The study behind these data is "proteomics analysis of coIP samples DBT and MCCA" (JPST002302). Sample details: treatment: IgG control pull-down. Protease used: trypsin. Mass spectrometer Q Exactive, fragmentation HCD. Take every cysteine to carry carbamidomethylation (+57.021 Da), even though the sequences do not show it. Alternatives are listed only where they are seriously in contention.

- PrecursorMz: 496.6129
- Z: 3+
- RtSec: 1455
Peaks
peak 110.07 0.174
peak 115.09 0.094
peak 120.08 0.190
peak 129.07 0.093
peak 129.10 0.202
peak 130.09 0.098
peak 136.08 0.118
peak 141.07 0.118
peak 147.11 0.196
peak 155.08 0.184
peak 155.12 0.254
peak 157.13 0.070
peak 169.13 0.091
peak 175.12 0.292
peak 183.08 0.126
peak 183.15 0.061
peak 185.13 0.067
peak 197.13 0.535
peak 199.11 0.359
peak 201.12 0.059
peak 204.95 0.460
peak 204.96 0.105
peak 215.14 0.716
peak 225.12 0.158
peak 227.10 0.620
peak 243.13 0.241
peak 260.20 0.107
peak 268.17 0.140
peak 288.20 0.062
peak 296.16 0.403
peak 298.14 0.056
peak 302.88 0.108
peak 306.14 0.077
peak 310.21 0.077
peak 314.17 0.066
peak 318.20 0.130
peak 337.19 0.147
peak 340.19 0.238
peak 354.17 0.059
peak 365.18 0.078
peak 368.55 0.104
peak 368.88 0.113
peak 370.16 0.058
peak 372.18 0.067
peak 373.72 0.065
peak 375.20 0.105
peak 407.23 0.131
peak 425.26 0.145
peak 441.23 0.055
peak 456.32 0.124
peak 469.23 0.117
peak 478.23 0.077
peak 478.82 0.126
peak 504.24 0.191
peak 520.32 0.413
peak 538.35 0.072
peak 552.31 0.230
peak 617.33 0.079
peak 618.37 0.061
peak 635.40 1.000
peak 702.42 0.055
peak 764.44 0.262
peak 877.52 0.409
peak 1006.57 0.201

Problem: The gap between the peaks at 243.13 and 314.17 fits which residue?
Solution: Gap 71.04: alanine (A), residue mass 71.04.

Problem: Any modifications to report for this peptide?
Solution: None.

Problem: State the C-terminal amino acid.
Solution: R, arginine.

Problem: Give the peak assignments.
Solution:
175.12 y1 +R
288.20 y2 +L
425.26 y3 +H
538.35 y4 +L
635.40 y5 +P
318.20 y5++
764.44 y6 +E
877.52 y7 +L
1006.57 y8 +E
552.31 y9++ +P
243.13 b2 +EI
314.17 b3 +A
618.37 y5-NH3
373.72 y6-H2O++
225.12 b2-H2O
296.16 b3-H2O
215.14 a2
157.13 int. IA-CO
185.13 int. IA
199.11 int. PE-CO
227.10 int. PE
298.14 int. APE
340.19 int. PEL
469.23 int. PELE
110.07 immonium H

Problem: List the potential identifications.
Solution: EIAAPELEPLHLR [99%]
Likely interfering peptide: IEELEEEIEAER (3+), giving b3 372.18, y3 375.20, y4 504.24, y5 617.33